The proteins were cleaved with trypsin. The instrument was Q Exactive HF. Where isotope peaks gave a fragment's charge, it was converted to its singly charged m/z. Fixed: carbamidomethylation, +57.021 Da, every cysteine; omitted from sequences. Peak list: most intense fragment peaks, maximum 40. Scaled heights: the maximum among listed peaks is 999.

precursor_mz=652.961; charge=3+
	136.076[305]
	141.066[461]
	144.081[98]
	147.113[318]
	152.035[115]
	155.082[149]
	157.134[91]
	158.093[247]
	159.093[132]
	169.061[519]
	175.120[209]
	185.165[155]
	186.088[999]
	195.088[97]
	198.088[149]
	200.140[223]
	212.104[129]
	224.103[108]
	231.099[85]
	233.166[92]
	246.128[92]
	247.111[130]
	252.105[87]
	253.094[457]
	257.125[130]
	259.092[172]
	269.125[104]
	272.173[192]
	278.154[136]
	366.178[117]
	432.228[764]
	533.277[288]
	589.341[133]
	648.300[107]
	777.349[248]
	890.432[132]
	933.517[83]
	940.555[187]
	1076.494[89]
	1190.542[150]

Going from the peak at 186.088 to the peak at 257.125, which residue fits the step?
The gap equals 71.037 and corresponds to alanine (A), which has a residue mass of 71.037.

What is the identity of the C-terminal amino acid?
K (lysine).

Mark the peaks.
  147.11 y1
  278.15 y2
  432.23 y4
  533.28 y5
  648.30 y6
  777.35 y7
  890.43 y8
  186.09 b2
  257.13 b3
  169.06 b2-NH3
  158.09 a2
  155.08 int PG
  195.09 int GH
  159.09 imm W

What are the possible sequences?
ANAGGMAGHNWLEDTPGMK
Confidence: 0.99

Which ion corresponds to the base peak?
m/z: 186.088 | Ion: b2 | Description: the first 2 residues (AN), charge 1+

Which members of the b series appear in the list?
b2 and b3.